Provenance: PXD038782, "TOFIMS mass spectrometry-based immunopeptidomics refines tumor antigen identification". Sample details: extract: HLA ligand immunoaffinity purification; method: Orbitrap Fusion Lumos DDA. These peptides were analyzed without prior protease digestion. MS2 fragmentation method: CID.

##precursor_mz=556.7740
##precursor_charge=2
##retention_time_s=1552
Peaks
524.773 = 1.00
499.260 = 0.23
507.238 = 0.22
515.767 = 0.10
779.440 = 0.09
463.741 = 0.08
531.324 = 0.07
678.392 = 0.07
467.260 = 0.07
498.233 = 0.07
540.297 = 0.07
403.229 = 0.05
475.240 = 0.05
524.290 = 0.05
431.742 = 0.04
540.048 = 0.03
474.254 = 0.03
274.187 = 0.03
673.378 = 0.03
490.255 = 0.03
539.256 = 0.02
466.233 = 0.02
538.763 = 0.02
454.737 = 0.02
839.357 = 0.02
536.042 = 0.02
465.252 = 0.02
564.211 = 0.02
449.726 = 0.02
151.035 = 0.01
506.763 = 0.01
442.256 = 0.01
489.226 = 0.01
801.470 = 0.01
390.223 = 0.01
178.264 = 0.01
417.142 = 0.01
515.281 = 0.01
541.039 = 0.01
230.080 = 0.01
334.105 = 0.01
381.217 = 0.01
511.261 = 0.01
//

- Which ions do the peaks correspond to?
  274.187 (y2), 334.105 (b3), 381.217 (y6-H2O 2+), 390.223 (y6 2+), 403.229 (y3), 417.142 (b4-H2O), 431.742 (y7-CH4SO 2+), 454.737 (y7-H2O 2+), 463.741 (y7 2+), 467.260 (y8-CH4SO 2+), 489.226 (b8-H2O 2+), 490.255 (y8-H2O 2+), 498.233 (b8 2+), 499.260 (y8 2+), 524.773 (precursor-CH4SO 2+), 531.324 (y4), 564.211 (b5-H2O), 678.392 (y5), 779.440 (y6), 839.357 (b7)

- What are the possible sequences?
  {"DAM[+15.9949]TFKERV": 0.99}

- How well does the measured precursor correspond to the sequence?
  The theoretical value, m/z 556.7739, yields a relative error of +0.2 ppm.

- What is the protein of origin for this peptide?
  UDP-glucuronosyltransferase 1A7 (UGT1A7, Q9HAW7), residues 199 to 207 (not unique: other genes encoding it, 3).